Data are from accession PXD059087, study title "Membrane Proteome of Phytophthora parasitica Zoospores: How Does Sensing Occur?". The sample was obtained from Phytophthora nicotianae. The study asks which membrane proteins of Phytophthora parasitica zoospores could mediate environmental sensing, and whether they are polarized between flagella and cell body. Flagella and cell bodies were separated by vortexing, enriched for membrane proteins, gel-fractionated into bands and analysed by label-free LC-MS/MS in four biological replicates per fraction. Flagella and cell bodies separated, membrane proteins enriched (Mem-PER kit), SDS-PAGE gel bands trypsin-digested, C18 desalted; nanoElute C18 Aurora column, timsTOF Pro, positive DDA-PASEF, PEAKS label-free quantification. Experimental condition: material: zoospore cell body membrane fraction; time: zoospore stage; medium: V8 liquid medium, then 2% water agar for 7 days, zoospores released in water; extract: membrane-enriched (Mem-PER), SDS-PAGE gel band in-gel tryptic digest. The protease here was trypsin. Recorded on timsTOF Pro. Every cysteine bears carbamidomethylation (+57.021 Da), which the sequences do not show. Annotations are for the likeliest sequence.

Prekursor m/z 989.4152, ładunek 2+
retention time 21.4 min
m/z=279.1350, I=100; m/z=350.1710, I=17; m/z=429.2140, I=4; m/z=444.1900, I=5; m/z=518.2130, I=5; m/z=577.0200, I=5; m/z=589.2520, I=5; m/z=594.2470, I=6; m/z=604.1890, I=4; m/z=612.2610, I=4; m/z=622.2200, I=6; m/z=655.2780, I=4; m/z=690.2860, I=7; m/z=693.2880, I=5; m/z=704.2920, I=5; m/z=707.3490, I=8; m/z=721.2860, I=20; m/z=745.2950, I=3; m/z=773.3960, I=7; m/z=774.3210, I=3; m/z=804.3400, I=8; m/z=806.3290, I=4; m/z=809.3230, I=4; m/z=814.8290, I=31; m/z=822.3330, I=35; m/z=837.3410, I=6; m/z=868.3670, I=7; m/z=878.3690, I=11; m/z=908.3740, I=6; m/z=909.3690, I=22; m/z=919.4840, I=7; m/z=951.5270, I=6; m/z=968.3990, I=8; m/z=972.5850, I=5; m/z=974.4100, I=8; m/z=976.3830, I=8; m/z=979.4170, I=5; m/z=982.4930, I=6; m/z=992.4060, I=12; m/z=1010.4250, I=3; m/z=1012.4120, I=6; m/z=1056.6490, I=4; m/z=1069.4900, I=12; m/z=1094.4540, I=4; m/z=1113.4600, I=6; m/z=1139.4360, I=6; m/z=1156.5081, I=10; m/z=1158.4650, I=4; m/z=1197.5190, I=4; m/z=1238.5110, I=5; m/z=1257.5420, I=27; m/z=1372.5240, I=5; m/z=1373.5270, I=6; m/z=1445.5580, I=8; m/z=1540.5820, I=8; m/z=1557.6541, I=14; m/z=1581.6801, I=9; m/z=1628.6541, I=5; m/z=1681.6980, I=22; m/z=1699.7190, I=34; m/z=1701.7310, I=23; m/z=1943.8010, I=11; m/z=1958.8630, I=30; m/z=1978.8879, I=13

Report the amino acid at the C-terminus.
Tyrosine (Y).

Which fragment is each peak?
y2 279.1350
y3 350.1710
y7 707.3490
y9 968.3990
y11 1156.5081
y12 1257.5420
b6 622.2200
b7 721.2860
b8 822.3330
b9 909.3690
b10 1010.4250
b13 1372.5240
b16 1628.6541
b17 1699.7190
y6-NH3 589.2520
b10-H2O 992.4060
b15-NH3 1540.5820
b17-H2O 1681.6980
a7 693.2880
b13 iso1 1373.5270

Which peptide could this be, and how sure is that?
{"SDASTCVTSTTCTGQAAPY": "99%"}

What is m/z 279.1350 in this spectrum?
The peak at m/z 279.1350 is the ion y2, which here means the last 2 residues (PY), charge 1+.

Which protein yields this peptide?
Uncharacterized protein (L915_08515, W2GXD3), residues 1434 to 1452; number of other genes with the same peptide: 1.